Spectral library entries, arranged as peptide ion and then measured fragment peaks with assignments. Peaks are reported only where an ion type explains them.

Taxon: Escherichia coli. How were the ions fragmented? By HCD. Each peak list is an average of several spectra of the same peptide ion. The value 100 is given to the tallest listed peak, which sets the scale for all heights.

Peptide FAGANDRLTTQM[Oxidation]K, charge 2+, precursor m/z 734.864
104.053 2.7 (imm M)
120.081 22.3 (imm F)
129.102 27.0 (y_1-H2O)
130.086 7.1 (y_1-NH3)
147.113 15.4 (y_1)
191.118 16.5 (a_2)
219.113 11.8 (b_2)
230.150 12.4 (y_2-CH4SO)
276.135 11.0 (b_3)
294.148 13.7 (y_2)
319.175 2.7 (a_4)
347.172 2.3 (b_4)
358.207 2.1 (y_3-CH4SO)
404.195 2.7 (y_3-H2O)
405.181 2.2 (y_3-NH3)
422.203 2.6 (y_3)
459.262 3.0 (y_4-CH4SO)
523.255 3.7 (y_4)
579.789 2.0 (b_11-NH3^2)
593.813 8.6 (y_11-CH4SO^2)
625.813 6.3 (y_11^2)
629.332 6.8 (y_12-CH4SO^2)
661.330 5.6 (y_12^2)
702.865 100.0 (parent-CH4SO^2)
725.855 7.4 (parent-H2O^2)
732.347 2.7 (b_7)
845.425 2.5 (b_8)
946.470 5.5 (b_9)
1047.517 5.6 (b_10)
1058.547 2.3 (y_9-CH4SO)
1122.543 2.2 (y_9)
1147.579 3.5 (a_11)
1175.580 10.6 (b_11)
1186.617 4.6 (y_11-CH4SO)
1250.610 3.2 (y_11)
1322.609 2.8 (b_12)
Estimated probability: 0.99